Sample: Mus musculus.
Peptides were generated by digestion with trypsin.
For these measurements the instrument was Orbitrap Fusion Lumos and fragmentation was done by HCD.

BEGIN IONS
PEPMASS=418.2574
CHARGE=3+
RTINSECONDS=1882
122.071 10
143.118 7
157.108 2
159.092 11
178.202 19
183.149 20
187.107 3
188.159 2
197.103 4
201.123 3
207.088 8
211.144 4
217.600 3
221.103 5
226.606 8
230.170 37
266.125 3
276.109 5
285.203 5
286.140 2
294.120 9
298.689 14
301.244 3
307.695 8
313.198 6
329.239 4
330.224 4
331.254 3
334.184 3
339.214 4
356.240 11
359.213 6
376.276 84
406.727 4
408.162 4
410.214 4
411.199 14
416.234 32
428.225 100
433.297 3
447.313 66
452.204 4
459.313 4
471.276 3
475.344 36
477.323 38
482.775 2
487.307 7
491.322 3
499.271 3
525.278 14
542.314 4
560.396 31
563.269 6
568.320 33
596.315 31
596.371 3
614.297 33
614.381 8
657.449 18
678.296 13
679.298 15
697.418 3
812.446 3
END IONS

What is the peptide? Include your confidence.
#1 RGVDPAPLAK[TMT6plex], probability 0.99

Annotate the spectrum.
183.149 int. PL-CO
197.103 b2-NH3
211.144 int. PL
230.170 whole tag
285.203 a3
313.198 b3
376.276 y1
410.214 b4-H2O
411.199 b4-NH3
428.225 b4
447.313 y2
525.278 b5
560.396 y3
568.320 a6
596.315 b6
657.449 y4